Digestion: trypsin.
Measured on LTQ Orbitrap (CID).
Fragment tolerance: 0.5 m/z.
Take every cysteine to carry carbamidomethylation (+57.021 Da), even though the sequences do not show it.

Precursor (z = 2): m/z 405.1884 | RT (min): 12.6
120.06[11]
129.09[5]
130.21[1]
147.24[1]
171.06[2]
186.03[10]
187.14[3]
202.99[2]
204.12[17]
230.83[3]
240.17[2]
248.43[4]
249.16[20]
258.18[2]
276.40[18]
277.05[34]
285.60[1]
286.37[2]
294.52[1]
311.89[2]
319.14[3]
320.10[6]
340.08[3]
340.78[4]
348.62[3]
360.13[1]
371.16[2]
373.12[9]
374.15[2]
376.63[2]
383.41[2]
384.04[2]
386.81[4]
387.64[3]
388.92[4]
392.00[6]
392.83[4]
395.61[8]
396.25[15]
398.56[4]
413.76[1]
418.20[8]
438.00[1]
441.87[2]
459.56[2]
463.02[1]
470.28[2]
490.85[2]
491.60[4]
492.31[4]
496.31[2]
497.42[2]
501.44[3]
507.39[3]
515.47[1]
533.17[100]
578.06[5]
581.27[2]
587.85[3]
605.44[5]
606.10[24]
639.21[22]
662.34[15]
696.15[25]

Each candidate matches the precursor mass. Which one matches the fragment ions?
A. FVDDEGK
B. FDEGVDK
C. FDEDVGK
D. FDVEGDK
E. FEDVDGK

Candidate E. Matches among the b and y ions: 4 for A, 4 for B, 7 for C, 4 for D and 10 for E.

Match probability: 99%
Marked peaks:
ion	m/z
y1-H2O	129.09
y2-H2O	186.03
y2	204.12
a2	249.16
b2	277.05
y3	319.14
b3	392.00
p-H2O^2	396.25
y4	418.20
y5	533.17
b5	606.10
y6	662.34